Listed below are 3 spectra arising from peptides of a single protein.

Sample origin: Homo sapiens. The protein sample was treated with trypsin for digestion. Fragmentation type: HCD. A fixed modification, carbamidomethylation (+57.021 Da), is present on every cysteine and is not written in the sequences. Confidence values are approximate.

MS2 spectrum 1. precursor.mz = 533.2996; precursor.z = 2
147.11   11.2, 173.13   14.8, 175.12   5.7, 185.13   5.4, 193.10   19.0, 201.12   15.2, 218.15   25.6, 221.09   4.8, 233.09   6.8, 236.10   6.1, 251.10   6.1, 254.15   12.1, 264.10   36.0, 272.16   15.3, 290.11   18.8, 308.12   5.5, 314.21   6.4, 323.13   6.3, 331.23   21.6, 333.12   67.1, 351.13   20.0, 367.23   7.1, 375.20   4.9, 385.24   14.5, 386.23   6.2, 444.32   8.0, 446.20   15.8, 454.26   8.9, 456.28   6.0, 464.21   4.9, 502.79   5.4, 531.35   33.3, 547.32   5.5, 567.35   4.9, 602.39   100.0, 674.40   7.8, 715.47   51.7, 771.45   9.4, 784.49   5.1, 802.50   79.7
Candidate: (carb)-GYSLASLLAK (confident, 99%)
Explained peaks: 147.11 y1+ | 185.13 LA internal | 201.12 y2-NH3+ | 218.15 y2+ | 233.09 YS-H2O internal | 236.10 a2+ | 251.10 YS internal | 254.15 SLA-H2O internal | 264.10 b2+ | 272.16 SLA internal | 314.21 y3-NH3+ | 323.13 a3+ | 331.23 y3+ | 333.12 b3-H2O+ | 351.13 b3+ | 385.24 LASL internal | 444.32 y4+ | 446.20 b4-H2O+ | 464.21 b4+ | 531.35 y5+ | 602.39 y6+ | 715.47 y7+ | 784.49 y8-H2O+ | 802.50 y8+

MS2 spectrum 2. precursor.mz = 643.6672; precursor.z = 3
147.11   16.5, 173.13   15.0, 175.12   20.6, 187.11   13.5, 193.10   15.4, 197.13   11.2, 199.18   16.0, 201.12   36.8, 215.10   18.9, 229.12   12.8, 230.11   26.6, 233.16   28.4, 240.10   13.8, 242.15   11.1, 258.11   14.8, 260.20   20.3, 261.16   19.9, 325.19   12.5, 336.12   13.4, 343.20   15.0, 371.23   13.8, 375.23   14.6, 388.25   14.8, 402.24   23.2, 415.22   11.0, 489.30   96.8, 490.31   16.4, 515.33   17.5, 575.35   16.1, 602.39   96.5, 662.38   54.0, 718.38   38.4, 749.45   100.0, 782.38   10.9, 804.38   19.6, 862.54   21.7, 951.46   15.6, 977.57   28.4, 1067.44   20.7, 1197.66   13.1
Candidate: VDISSTEGYDLFITQLK (confident, 99%)
Explained peaks: 147.11 y1+ | 173.13 IS-CO internal | 187.11 a2+ | 201.12 IS internal | 215.10 b2+ | 229.12 DI internal | 230.11 TQ internal | 233.16 LF-CO internal | 242.15 QL internal | 260.20 y2+ | 261.16 LF internal | 325.19 ITQ-H2O internal | 336.12 GYD internal | 343.20 ITQ internal | 371.23 y3-NH3+ | 375.23 y6++ | 388.25 y3+ | 415.22 b4+ | 489.30 y4+ | 602.39 y5+ | 749.45 y6+ | 862.54 y7+ | 977.57 y8+ | 1067.44 b10+ | 1197.66 y10+

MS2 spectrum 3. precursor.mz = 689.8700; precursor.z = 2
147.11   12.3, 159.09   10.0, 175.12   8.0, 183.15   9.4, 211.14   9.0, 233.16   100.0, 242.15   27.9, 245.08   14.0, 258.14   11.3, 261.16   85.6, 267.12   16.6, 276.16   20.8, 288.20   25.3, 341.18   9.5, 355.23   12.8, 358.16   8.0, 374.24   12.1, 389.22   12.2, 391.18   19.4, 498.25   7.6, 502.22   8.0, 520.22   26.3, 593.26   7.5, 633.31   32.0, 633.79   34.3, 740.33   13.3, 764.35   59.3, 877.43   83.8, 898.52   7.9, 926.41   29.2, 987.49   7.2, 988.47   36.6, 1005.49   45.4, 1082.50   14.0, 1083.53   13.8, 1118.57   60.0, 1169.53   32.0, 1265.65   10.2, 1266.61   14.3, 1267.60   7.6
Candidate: LFLQLMLEDEK (confident, 99%)
Explained peaks: 147.11 y1+ | 233.16 a2+ | 242.15 LQ internal | 245.08 ED internal | 258.14 y2-H2O+ | 261.16 b2+ | 276.16 y2+ | 355.23 LQL internal | 358.16 LED internal | 374.24 b3+ | 389.22 FLQ internal | 391.18 y3+ | 520.22 y4+ | 633.31 y5+ | 764.35 y6+ | 877.43 y7+ | 987.49 y8-H2O+ | 988.47 y8-NH3+ | 1005.49 y8+ | 1118.57 y9+ | 1265.65 y10+

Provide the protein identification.
Dual E2 ubiquitin-conjugating enzyme/E3 ubiquitin-protein ligase BIRC6 (BIRC6, Q9NR09).